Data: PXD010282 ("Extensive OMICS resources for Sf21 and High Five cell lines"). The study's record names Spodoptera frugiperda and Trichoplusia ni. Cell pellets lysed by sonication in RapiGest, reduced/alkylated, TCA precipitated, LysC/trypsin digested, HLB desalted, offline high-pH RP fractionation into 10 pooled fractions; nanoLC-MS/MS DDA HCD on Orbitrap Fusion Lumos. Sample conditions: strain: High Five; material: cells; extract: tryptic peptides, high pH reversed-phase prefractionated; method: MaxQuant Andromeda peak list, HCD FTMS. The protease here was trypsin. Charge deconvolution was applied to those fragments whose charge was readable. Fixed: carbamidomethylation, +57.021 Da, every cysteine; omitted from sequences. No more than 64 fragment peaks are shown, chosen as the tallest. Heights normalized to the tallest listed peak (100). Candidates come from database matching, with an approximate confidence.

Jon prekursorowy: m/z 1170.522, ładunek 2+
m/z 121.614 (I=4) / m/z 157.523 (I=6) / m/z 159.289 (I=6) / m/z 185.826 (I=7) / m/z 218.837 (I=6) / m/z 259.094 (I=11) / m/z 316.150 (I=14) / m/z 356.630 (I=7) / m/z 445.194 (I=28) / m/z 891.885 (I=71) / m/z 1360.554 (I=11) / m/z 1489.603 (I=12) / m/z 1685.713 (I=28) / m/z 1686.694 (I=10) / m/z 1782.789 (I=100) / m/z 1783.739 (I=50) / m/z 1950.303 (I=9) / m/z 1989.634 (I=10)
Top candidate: SVEEIPPVEYACETMEATER (confidence 90%)
Modified residues: only the fixed ones | Elemental formula: C98H154N24O38S2 | Intensity explained: 71% | Bonds covered: 6 of 19 | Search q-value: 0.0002 | Neutral mass: 2339.029 Da | Residues the ladder does not order: S1-E3, P7-V8, Y10-R20
Peak assignments:
* 1782.789 = y15
* 891.885 = y15(2+)
* 445.194 = b4
* 1685.713 = y14
* 316.150 = b3
* 1489.603 = y12
* 259.094 = internal-EE
* 1360.554 = y11